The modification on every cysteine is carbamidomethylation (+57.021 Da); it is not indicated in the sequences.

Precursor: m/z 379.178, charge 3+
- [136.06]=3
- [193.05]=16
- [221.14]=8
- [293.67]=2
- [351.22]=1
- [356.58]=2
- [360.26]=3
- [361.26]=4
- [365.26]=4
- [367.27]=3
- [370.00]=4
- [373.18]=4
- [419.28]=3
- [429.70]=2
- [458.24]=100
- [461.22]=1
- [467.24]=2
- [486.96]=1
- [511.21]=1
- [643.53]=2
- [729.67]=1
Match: GYGEYFPHR(+10.01)
Confidence: 99%
Modifications: a heavy SILAC label on R9
Bonds covered: 5 of 8
Source protein: Uncharacterized peptidase SAV1708 (SAV1708, Q99TF5)
Neutral mass: 1134.512 Da
Ion assignments: [(136.06, "Imm-Y"), (193.05, "a2"), (221.14, "b2"), (360.26, "y8+++"), (365.26, "y5++"), (419.28, "y3"), (429.70, "y6++"), (458.24, "y7++")]

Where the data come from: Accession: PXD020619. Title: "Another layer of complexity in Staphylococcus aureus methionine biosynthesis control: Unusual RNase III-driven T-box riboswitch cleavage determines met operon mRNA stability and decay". Organism: Staphylococcus aureus subsp. aureus str. Newman. The peptides result from digestion with trypsin. Fragments were measured at unit resolution, so match them within 0.5 m/z.